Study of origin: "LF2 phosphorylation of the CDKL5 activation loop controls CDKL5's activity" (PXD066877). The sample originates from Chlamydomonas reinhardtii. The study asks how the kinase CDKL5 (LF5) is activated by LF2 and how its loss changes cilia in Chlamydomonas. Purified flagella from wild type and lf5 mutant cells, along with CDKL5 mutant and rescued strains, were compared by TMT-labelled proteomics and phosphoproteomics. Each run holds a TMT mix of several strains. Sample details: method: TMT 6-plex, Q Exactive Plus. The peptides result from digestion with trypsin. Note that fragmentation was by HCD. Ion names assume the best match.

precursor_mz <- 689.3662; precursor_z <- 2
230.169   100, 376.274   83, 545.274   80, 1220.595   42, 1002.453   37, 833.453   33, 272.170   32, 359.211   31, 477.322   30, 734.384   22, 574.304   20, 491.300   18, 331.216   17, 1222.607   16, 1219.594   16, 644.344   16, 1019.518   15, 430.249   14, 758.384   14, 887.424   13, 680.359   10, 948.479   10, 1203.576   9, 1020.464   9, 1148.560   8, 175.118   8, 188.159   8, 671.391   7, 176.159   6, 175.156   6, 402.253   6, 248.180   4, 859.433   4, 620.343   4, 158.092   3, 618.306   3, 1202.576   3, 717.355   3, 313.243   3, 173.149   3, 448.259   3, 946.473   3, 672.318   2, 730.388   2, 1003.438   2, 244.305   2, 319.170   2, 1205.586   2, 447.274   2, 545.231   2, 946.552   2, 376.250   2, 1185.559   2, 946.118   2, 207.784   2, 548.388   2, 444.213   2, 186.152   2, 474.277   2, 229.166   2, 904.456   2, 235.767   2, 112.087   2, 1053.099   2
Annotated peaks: 376.274 [y1 +K[TMT6plex]], 491.300 [y2 +D], 620.343 [y3 +E], 734.384 [y4 +N], 833.453 [y5 +V], 948.479 [y6 +D], 1019.518 [y7 +A], 359.211 [b1 +[TMT6plex]-E], 430.249 [b2 +A], 545.274 [b3 +D], 644.344 [b4 +V], 758.384 [b5 +N], 887.424 [b6 +E], 1002.453 [b7 +D], 474.277 [y2-NH3], 717.355 [y4-NH3], 331.216 [a1], 402.253 [a2], 730.388 [a5], 859.433 [a6], 680.359 [precursor-H2O²⁺], 230.169 [intact tag]
Possible peptides:
  [TMT6plex]-EADVNEDK[TMT6plex] [99%]
Modifications: a TMT 6/10/11-plex tag on the N-terminus and a TMT 6/10/11-plex tag on K8
Elemental formula: C52[13C]8H98N12[15N]2O22
Precursor error: -0.8 ppm
Share of listed intensity explained: 65%
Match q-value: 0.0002
Protein match: EF-hand domain-containing protein (CHLRE_03g178350v5, A0A2K3DXK0)
Protein positions: 136-143
Protein's organism: Chlamydomonas reinhardtii
Measured neutral mass: 1376.718 Da
Residues whose order the peaks leave open: none